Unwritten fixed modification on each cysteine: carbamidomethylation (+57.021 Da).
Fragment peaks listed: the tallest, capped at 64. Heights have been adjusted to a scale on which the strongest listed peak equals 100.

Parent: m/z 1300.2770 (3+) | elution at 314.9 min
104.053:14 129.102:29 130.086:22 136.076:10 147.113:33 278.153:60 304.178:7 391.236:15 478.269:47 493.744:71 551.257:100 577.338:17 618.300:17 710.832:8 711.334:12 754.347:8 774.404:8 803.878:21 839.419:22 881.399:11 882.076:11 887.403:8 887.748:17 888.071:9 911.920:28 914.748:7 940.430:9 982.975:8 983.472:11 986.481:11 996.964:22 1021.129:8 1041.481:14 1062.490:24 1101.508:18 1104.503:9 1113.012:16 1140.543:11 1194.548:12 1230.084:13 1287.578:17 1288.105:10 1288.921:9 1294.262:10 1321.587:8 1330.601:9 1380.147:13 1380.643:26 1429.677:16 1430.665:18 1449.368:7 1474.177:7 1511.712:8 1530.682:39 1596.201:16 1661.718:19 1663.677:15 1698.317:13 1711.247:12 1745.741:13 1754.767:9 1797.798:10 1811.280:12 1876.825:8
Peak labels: 104.053 = M immonium, 129.102 = y1-H2O, 130.086 = y1-NH3, 136.076 = Y immonium, 147.113 = y1, 278.153 = y2, 304.178 = b2, 391.236 = y3, 478.269 = y4, 493.744 = b8^2, 551.257 = b9^2, 577.338 = y5, 618.300 = b5, 710.832 = b12^2, 711.334 = b12^2 iso1, 754.347 = b13^2, 774.404 = b6, 803.878 = b14^2, 839.419 = y7, 911.920 = b16^2, 940.430 = b17^2, 986.481 = b8, 996.964 = b18^2, 1041.481 = y9, 1062.490 = b19^2, 1101.508 = b9, 1104.503 = b20-NH3^2, 1113.012 = b20^2, 1140.543 = y10, 1194.548 = b21^2, 1230.084 = b22^2, 1294.262 = prec-H2O^3, 1321.587 = b24-H2O^2, 1330.601 = b24^2, 1380.147 = b25^2, 1380.643 = b25^2 iso1, 1429.677 = b26^2, 1511.712 = y14, 1530.682 = b28^2, 1596.201 = b29^2, 1661.718 = b30^2, 1711.247 = b31^2, 1754.767 = b32^2, 1876.825 = b34^2
Top hit: FRGQERPDDFTASVSEGIMTYANSVVSDMMVSIMK
Reliability: near certain, 99%
Mods: none; Elemental formula: C166H264N44O56S4; Monoisotopic mass: 3897.8046 Da; Bond coverage: 25 of 34; Taxon: Homo sapiens

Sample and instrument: The sample material stems from Homo sapiens. The sample: material: ejaculated spermatozoa. Protease: trypsin. The fragmentation method was HCD.